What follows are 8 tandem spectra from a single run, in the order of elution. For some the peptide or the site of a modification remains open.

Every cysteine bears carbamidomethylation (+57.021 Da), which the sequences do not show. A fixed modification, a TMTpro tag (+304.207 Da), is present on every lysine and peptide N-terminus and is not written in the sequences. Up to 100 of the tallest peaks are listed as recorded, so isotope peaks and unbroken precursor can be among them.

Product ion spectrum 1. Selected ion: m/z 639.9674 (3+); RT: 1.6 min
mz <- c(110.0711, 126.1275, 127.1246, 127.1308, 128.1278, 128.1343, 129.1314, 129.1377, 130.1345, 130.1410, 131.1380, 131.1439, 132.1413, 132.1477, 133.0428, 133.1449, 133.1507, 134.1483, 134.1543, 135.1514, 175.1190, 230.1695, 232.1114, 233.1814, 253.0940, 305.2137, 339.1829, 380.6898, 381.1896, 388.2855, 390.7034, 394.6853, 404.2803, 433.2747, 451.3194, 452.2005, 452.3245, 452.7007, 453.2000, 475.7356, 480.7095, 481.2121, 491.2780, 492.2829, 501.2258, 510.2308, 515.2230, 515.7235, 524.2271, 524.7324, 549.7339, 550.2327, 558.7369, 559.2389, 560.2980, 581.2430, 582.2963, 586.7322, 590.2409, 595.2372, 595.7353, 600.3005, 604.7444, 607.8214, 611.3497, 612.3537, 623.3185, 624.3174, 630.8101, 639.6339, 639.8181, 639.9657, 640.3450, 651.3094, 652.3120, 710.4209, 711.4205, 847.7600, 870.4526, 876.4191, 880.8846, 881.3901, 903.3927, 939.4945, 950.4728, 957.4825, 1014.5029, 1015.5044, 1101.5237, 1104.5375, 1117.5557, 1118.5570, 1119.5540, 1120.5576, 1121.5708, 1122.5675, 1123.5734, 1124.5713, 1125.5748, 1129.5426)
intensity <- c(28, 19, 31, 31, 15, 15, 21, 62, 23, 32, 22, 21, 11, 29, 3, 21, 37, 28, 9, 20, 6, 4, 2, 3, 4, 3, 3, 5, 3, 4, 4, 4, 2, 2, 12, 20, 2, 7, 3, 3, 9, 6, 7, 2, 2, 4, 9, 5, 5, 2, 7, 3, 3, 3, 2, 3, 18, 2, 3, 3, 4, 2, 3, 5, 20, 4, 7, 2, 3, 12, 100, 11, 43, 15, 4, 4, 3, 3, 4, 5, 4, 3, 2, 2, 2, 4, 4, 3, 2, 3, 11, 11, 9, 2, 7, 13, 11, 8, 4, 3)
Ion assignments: reporter ion = 129.1377 | reporter ion = 133.1507 | reporter ion = 130.1410 | reporter ion = 127.1246 | reporter ion = 127.1308 | reporter ion = 132.1477 | reporter ion = 134.1483 | H immonium = 110.0711 | reporter ion = 130.1345 | reporter ion = 131.1380 | reporter ion = 133.1449 | reporter ion = 129.1314 | reporter ion = 131.1439 | b5^2 = 452.2005 | reporter ion = 135.1514 | y2 = 611.3497 | reporter ion = 126.1275 | b3 = 651.3094 | reporter ion = 128.1278 | reporter ion = 128.1343 | precursor^3 = 639.6339 | y1 = 451.3194 | precursor^3 M+1 = 639.9657 | reporter ion = 132.1413 | reporter ion = 134.1543 | b7-H2O^2 = 515.2230 | b6^2 = 480.7095 | a3 = 623.3185 | b5^2 M+1 = 452.7007 | b2 = 491.2780 | b6^2 M+1 = 481.2121 | b7^2 = 524.2271 | b7-H2O^2 M+1 = 515.7235 | y6 = 1014.5029 | b8-H2O^2 M+1 = 595.7353 | y2 M+1 = 612.3537 | y5 = 957.4825 | y3 = 710.4209 | y4 = 870.4526 | b4^2 = 394.6853 | internal-HD = 253.0940 | b3 M+1 = 652.3120 | C(cam) immonium = 133.0428 | b8-H2O^2 = 595.2372 | y7 = 1129.5426 | intact tag = 305.2137 | b5^2 M+2 = 453.2000 | y6 M+1 = 1015.5044 | y3 M+1 = 711.4205 | b5 = 903.3927 | y1 M+1 = 452.3245 | b2 M+1 = 492.2829 | b7^2 M+1 = 524.7324 | a3 M+1 = 624.3174
Candidates, best first:
1. GECHDGSCVCK as its M+1 isotope, probability 99%
Intensity explained: 67%; Observed mass: 1916.880 Da (M+1 peak)

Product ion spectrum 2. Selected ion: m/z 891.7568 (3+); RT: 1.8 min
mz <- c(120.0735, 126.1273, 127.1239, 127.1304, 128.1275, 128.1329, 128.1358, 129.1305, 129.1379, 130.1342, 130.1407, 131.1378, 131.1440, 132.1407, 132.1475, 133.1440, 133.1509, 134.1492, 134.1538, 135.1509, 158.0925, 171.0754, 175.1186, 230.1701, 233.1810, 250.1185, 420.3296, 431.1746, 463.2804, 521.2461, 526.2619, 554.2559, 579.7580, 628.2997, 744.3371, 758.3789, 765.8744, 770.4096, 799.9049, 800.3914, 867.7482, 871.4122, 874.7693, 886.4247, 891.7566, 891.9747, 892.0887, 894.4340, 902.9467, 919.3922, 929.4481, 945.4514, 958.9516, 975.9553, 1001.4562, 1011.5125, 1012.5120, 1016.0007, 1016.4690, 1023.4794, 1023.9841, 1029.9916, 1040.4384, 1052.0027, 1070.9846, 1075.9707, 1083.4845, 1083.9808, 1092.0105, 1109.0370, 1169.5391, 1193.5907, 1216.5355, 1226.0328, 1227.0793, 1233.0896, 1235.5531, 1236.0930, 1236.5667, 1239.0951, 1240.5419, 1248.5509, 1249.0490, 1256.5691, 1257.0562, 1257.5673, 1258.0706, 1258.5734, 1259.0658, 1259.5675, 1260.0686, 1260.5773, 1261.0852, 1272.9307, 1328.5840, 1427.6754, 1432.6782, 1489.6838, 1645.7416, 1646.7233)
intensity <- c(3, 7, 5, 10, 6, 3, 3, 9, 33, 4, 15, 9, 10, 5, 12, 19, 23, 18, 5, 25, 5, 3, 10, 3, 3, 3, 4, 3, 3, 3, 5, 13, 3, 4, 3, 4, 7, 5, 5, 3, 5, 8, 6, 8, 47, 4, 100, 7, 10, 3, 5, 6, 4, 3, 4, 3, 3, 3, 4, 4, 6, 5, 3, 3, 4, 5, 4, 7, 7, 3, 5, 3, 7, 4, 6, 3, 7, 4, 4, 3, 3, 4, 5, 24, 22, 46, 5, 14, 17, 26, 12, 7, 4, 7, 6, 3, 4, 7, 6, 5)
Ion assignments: precursor^3 M+1 = 892.0887 | precursor^3 = 891.7566 | reporter ion = 129.1379 | reporter ion = 135.1509 | reporter ion = 133.1509 | reporter ion = 133.1440 | reporter ion = 134.1492 | reporter ion = 130.1407 | y5-NH3 = 554.2559 | reporter ion = 132.1475 | reporter ion = 131.1440 | y1 = 175.1186 | reporter ion = 127.1304 | reporter ion = 131.1378 | reporter ion = 129.1305 | y22-NH3^2 M+1 = 1083.9808 | y22^2 = 1092.0105 | reporter ion = 126.1273 | b18^2 M+1 = 1023.9841 | reporter ion = 128.1275 | y16 = 1645.7416 | y13 = 1328.5840 | reporter ion = 134.1538 | b14-H2O^2 = 799.9049 | reporter ion = 127.1239 | reporter ion = 132.1407 | y1-NH3 = 158.0925 | b13^2 = 758.3789 | y6 = 628.2997 | y22-NH3^2 = 1083.4845 | b18^2 = 1023.4794 | reporter ion = 130.1342 | b19^2 = 1052.0027 | y11^2 = 579.7580 | reporter ion = 128.1329 | a2 = 463.2804 | b8-NH3 M+1 = 1012.5120 | b14-NH3^2 = 800.3914 | y10-NH3 = 1040.4384 | reporter ion = 128.1358 | b8-NH3 = 1011.5125
Candidates, best first:
1. GEP[+15.9949]GPGGRP[+15.9949]GFP[+15.9949]GTP[+15.9949]GMQGPP[+15.9949]GER, probability 10%
2. GEPGP[+15.9949]GGRP[+15.9949]GFP[+15.9949]GTP[+15.9949]GMQGPP[+15.9949]GER, probability 10%
3. GEP[+15.9949]GPGGRP[+15.9949]GFP[+15.9949]GTPGM[+15.9949]QGPP[+15.9949]GER, probability 5%
4. GEPGP[+15.9949]GGRP[+15.9949]GFP[+15.9949]GTPGM[+15.9949]QGPP[+15.9949]GER, probability 5%
Observed mass: 2672.249 Da

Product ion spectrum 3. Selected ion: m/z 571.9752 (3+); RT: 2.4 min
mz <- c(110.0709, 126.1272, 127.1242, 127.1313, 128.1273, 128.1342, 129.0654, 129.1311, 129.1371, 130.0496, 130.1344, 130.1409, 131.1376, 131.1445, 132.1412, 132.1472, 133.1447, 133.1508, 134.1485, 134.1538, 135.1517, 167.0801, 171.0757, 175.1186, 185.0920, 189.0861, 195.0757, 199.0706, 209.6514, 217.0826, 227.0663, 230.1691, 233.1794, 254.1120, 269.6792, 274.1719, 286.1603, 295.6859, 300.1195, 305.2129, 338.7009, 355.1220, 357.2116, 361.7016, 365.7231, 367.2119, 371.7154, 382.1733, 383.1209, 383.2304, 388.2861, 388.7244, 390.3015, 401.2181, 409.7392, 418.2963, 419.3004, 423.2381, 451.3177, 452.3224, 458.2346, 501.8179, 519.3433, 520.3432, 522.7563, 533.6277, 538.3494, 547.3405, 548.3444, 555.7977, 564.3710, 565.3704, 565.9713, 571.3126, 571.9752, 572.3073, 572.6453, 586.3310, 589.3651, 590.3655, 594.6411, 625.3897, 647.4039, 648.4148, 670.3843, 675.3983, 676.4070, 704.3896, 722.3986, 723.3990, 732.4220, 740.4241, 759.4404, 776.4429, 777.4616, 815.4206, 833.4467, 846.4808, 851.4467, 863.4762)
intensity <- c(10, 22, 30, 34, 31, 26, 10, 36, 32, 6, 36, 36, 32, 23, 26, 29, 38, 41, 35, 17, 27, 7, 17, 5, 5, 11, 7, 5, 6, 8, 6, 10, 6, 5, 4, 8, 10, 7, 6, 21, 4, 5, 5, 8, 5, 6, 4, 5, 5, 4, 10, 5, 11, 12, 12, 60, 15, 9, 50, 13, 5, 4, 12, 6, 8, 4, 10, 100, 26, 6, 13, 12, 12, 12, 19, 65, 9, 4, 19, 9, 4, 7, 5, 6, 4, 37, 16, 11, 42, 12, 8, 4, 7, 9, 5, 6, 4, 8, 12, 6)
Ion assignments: b2 = 547.3405 | b1 = 418.2963 | y1 = 451.3177 | y4 = 722.3986 | reporter ion = 133.1508 | reporter ion = 133.1447 | b3 = 675.3983 | reporter ion = 130.1344 | reporter ion = 129.1311 | reporter ion = 130.1409 | reporter ion = 134.1485 | reporter ion = 127.1313 | reporter ion = 131.1376 | reporter ion = 129.1371 | reporter ion = 128.1273 | reporter ion = 127.1242 | reporter ion = 132.1472 | reporter ion = 135.1517 | reporter ion = 132.1412 | b2 M+1 = 548.3444 | reporter ion = 128.1342 | reporter ion = 131.1445 | reporter ion = 126.1272 | intact tag = 305.2129 | precursor^3 = 571.9752 | reporter ion = 134.1538 | internal-TS-H2O = 171.0757 | b3 M+1 = 676.4070 | b1 M+1 = 419.3004 | y1 M+1 = 452.3224 | y4 M+1 = 723.3990 | y5 = 851.4467 | a2 = 519.3433 | precursor-H2O^3 = 565.9713 | a1 = 390.3015 | y4-H2O = 704.3896 | internal-TS = 189.0861 | y2 = 538.3494 | b4 = 776.4429 | internal-SE = 217.0826 | y4^2 = 361.7016 | y3 = 625.3897 | y2-H2O = 520.3432 | internal-ED[-18.0106] = 227.0663 | b5 = 863.4762 | internal-ED[-18.0106]-CO = 199.0706 | a3 = 647.4039 | y2^2 = 269.6792
Candidates, best first:
1. LEQTSED[-18.0106]SSK, probability 50%
2. LEQTSEDS[-18.0106]SK, probability 40%
Observed mass: 1712.904 Da

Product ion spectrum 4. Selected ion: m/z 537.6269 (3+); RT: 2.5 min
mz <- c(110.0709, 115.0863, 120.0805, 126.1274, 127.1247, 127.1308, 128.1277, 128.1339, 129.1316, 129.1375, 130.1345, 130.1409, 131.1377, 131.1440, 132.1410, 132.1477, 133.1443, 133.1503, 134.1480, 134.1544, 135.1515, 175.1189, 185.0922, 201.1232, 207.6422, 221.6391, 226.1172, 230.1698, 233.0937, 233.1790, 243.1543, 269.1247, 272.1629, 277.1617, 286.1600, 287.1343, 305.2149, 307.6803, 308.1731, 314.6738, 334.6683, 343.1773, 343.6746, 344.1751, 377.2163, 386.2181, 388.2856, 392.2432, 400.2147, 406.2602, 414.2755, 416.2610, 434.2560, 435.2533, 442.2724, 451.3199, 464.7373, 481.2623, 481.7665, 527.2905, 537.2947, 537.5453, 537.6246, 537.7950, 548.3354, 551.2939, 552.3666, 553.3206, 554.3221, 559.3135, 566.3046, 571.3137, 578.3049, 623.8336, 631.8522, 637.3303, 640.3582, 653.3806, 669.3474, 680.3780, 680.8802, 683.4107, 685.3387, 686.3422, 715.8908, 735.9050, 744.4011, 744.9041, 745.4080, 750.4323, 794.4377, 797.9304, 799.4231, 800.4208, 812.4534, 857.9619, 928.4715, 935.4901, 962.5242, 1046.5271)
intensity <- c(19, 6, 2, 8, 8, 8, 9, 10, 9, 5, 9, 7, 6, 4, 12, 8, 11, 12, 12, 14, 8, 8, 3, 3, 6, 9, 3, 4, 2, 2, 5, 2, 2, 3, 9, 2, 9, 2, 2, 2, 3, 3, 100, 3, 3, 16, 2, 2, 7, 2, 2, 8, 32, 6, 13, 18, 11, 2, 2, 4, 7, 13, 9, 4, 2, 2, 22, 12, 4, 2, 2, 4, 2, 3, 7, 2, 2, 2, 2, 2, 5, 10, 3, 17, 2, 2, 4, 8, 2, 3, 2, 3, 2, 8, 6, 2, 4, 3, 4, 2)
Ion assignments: b3^2 = 343.6746 | y2 = 552.3666 | H immonium = 110.0709 | y1 = 451.3199 | b3 = 686.3422 | reporter ion = 134.1544 | b1 = 442.2724 | reporter ion = 133.1503 | reporter ion = 132.1410 | reporter ion = 134.1480 | b5^2 = 464.7373 | reporter ion = 133.1443 | y3 = 683.4107 | reporter ion = 128.1339 | reporter ion = 129.1316 | reporter ion = 128.1277 | b1^2 = 221.6391 | precursor^3 = 537.6246 | b2^2 = 286.1600 | intact tag = 305.2149 | reporter ion = 130.1345 | reporter ion = 127.1247 | reporter ion = 126.1274 | reporter ion = 127.1308 | reporter ion = 135.1515 | reporter ion = 132.1477 | b4^2 = 400.2147 | reporter ion = 130.1409 | reporter ion = 131.1377 | y4 = 812.4534 | reporter ion = 129.1375 | b5 = 928.4715 | reporter ion = 131.1440 | b2 = 571.3137 | b3^2 M+1 = 344.1751 | b3-H2O^2 = 334.6683 | b2-H2O^2 = 277.1617 | y4-H2O = 794.4377 | a1 = 414.2755 | internal-MT = 233.0937 | b4 = 799.4231
Candidates, best first:
1. HEDIEMTK, probability 99%
Intensity explained: 63%; Observed mass: 1609.859 Da; Peptide ends: one end was not made by the enzyme

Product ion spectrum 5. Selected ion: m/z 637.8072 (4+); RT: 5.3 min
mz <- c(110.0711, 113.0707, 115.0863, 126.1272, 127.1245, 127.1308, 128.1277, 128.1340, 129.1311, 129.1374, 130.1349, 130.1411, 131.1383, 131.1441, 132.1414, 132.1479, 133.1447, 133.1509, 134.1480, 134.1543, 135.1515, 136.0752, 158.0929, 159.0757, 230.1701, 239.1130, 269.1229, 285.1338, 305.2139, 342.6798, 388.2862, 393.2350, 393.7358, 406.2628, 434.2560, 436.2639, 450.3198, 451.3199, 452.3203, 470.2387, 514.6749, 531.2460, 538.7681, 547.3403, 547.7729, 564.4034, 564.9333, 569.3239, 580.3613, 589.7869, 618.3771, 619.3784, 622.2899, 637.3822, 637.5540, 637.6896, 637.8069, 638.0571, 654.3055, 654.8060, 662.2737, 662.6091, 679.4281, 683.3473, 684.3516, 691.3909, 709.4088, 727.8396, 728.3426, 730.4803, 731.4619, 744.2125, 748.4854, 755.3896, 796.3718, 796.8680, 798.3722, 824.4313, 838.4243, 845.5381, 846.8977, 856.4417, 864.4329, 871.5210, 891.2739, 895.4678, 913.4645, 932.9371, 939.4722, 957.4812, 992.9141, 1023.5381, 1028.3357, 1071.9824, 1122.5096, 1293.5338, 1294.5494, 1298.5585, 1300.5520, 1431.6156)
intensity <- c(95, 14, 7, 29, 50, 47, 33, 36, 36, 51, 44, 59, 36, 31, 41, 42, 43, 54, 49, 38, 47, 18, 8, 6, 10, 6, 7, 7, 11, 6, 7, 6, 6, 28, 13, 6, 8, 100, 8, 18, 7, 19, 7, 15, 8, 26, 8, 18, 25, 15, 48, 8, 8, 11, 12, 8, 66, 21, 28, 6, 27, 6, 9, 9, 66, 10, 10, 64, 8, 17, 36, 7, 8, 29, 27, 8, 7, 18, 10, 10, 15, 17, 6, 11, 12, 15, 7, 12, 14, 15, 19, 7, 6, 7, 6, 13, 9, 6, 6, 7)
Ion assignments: y1 = 451.3199 | H immonium = 110.0711 | precursor^4 = 637.8069 | b3 = 684.3516 | y9^2 = 727.8396 | reporter ion = 130.1411 | reporter ion = 133.1509 | reporter ion = 129.1374 | reporter ion = 127.1245 | reporter ion = 134.1480 | reporter ion = 127.1308 | reporter ion = 135.1515 | reporter ion = 130.1349 | reporter ion = 133.1447 | reporter ion = 132.1479 | reporter ion = 132.1414 | reporter ion = 134.1543 | reporter ion = 129.1311 | reporter ion = 128.1340 | reporter ion = 131.1383 | reporter ion = 128.1277 | reporter ion = 131.1441 | reporter ion = 126.1272 | b4 = 755.3896 | y8^2 = 654.3055 | b1 = 406.2628 | y10^2 = 796.3718 | y2 = 564.4034 | precursor^4 M+1 = 638.0571 | b14^2 = 992.9141 | y10^3 = 531.2460 | b2 = 569.3239 | Y immonium = 136.0752 | b5 = 856.4417 | y7^2 = 589.7869 | y11^2 = 846.8977 | b6 = 957.4812 | b6-H2O = 939.4722 | y13^2 = 932.9371 | intact tag = 305.2139 | b5-H2O = 838.4243 | y3 = 679.4281 | y1 M+1 = 452.3203 | y10^2 M+1 = 796.8680 | y13^3 = 622.2899 | y9^2 M+1 = 728.3426 | b7^2 = 547.7729 | y11^3 = 564.9333 | y15^2 = 1071.9824 | internal-HF = 285.1338 | b7-H2O^2 = 538.7681 | internal-TH = 239.1130 | y8^2 M+1 = 654.8060
Candidates, best first:
1. TYDATTHFETTCDDIK with a sodium ion in place of a proton (+21.982 Da); the site is not settled, probability 90%
Observed mass: 2547.200 Da

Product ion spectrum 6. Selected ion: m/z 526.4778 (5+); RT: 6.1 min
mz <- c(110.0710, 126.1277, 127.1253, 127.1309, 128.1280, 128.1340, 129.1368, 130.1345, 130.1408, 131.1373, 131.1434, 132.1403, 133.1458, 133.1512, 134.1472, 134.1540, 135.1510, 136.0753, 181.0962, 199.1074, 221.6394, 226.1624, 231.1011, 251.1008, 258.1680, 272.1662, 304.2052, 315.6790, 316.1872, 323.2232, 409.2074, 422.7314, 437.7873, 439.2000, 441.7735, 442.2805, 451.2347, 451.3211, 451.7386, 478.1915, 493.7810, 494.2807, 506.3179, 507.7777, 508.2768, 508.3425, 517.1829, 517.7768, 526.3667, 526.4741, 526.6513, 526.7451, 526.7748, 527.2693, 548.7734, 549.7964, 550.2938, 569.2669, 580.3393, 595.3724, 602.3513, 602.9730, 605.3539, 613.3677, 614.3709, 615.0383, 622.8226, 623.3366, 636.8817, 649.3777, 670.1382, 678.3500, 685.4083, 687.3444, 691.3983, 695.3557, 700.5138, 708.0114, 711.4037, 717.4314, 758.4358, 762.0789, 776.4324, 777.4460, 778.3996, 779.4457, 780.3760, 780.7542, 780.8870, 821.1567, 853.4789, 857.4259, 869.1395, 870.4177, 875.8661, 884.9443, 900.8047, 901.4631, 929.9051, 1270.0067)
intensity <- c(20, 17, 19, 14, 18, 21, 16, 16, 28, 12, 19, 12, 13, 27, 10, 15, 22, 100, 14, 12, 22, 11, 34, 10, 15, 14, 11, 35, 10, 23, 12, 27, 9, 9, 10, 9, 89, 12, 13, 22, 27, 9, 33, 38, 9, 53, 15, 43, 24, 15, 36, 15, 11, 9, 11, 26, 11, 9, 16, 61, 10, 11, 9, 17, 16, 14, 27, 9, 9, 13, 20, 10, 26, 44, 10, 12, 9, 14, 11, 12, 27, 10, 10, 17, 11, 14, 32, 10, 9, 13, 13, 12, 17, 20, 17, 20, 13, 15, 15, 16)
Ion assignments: Y immonium = 136.0753 | b6^2 = 451.2347 | y3 = 595.3724 | y2 = 508.3425 | b10^2 = 687.3444 | b7^2 = 507.7777 | b3^2 = 315.6790 | b12^2 = 780.3760 | reporter ion = 130.1408 | y4 = 758.4358 | reporter ion = 133.1512 | b9^2 = 622.8226 | b5^2 = 422.7314 | b8-NH3^2 = 549.7964 | reporter ion = 135.1510 | reporter ion = 128.1340 | b14-H2O^2 = 870.4177 | H immonium = 110.0710 | reporter ion = 131.1434 | reporter ion = 127.1253 | reporter ion = 128.1280 | reporter ion = 126.1277 | reporter ion = 129.1368 | reporter ion = 130.1345 | precursor^5 = 526.4741 | reporter ion = 134.1540 | b6 = 901.4631 | reporter ion = 127.1309 | b2^2 = 272.1662 | internal-PT-H2O = 181.0962 | reporter ion = 133.1458 | b6^2 M+1 = 451.7386 | y1 = 451.3211 | reporter ion = 131.1373 | internal-PT = 199.1074 | reporter ion = 132.1403 | y1^2 = 226.1624 | b8-NH3^2 M+1 = 550.2938 | b4-H2O = 711.4037 | a3 = 602.3513 | reporter ion = 134.1472 | b10-H2O^2 = 678.3500 | internal-YS = 251.1008 | b7^2 M+1 = 508.2768
Candidates, best first:
1. THSVN[+0.9840]GITEEADPTIYSGK, probability 98%
Intensity explained: 55%; Observed mass: 2627.353 Da

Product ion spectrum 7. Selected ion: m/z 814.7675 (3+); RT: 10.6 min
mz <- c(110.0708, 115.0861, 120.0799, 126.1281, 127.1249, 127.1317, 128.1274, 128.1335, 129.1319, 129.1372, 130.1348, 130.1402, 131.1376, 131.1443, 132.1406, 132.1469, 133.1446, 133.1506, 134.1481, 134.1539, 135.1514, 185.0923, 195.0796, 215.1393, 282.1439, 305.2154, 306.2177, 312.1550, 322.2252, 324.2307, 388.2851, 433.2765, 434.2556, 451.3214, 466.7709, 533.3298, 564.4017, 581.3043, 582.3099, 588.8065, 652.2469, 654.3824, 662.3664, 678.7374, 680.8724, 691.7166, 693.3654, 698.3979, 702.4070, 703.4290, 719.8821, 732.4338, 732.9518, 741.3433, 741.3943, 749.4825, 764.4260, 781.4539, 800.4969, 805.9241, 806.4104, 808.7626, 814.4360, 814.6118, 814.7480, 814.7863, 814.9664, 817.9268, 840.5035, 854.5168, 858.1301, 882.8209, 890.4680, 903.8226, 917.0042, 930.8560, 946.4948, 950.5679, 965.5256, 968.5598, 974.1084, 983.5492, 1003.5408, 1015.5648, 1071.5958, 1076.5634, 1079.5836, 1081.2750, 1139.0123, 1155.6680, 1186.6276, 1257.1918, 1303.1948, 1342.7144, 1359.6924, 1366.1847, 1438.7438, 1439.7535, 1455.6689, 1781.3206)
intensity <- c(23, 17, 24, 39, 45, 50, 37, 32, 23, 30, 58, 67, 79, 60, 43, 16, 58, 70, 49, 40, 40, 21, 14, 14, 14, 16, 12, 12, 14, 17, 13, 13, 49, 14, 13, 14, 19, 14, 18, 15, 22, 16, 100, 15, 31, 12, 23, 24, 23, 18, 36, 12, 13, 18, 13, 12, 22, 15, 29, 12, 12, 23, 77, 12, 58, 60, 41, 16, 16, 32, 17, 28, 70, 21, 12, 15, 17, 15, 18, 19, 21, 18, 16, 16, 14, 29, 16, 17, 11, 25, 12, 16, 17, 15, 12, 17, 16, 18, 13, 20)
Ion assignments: b3 = 662.3664 | reporter ion = 131.1376 | precursor^3 = 814.4360 | b5 = 890.4680 | reporter ion = 133.1506 | reporter ion = 130.1402 | reporter ion = 131.1443 | reporter ion = 130.1348 | reporter ion = 133.1446 | reporter ion = 127.1317 | b1 = 434.2556 | reporter ion = 134.1481 | reporter ion = 127.1249 | reporter ion = 132.1406 | reporter ion = 134.1539 | reporter ion = 135.1514 | reporter ion = 126.1281 | reporter ion = 128.1274 | y13^2 = 719.8821 | reporter ion = 128.1335 | y7 = 854.5168 | reporter ion = 129.1372 | reporter ion = 129.1319 | precursor-NH3^3 = 808.7626 | y8 = 983.5492 | y8-H2O = 965.5256 | y13 M+1 = 1439.7535 | y17-NH3^2 = 946.4948 | b6 = 1003.5408 | y13 = 1438.7438 | intact tag = 305.2154 | reporter ion = 132.1469 | b2 = 533.3298 | internal-PPS = 282.1439
Candidates, best first:
1. EVEPMLPPSSSEPILVEQR as its M+1 isotope, probability 90%
Intensity explained: 53%; Observed mass: 2441.281 Da (M+1 peak)

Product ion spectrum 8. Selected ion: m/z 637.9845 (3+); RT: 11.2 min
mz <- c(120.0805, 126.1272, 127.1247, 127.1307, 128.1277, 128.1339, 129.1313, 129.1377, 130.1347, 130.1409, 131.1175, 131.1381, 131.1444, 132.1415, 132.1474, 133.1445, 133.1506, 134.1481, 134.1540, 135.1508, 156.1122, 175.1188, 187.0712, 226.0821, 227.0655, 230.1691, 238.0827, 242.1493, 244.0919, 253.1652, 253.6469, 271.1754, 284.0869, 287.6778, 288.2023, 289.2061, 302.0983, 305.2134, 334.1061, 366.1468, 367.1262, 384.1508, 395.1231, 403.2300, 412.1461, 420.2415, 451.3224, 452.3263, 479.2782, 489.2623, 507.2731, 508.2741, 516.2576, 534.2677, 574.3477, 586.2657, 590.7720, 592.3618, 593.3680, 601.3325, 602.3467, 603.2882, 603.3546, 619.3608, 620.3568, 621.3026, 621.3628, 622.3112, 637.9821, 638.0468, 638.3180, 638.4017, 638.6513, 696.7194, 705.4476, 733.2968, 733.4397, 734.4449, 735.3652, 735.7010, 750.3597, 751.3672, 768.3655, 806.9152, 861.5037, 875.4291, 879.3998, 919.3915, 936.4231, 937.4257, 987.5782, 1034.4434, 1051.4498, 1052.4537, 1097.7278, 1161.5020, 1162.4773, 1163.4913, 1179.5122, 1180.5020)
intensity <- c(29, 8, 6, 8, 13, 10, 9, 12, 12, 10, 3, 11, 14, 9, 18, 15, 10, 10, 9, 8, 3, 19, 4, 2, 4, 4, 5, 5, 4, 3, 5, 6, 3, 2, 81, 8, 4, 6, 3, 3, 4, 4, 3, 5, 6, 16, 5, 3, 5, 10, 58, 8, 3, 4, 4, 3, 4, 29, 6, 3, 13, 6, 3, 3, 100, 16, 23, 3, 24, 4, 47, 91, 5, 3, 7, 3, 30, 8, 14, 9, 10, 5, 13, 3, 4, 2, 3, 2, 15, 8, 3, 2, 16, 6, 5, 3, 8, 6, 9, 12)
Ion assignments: no assignments
Candidates, best first: unknown
Observed mass: 1910.932 Da

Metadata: The sample originates from Homo sapiens. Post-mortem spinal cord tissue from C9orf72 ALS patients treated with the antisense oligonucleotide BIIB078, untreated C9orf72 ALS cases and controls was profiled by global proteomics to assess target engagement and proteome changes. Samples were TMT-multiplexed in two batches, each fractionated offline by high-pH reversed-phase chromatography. Sample conditions: run type: fraction series; material: spinal cord tissue; extract: high-pH reversed-phase peptide fraction; fraction: 54. Digestion was done with trypsin. MS2 spectra: HCD, acquired on Orbitrap Astral.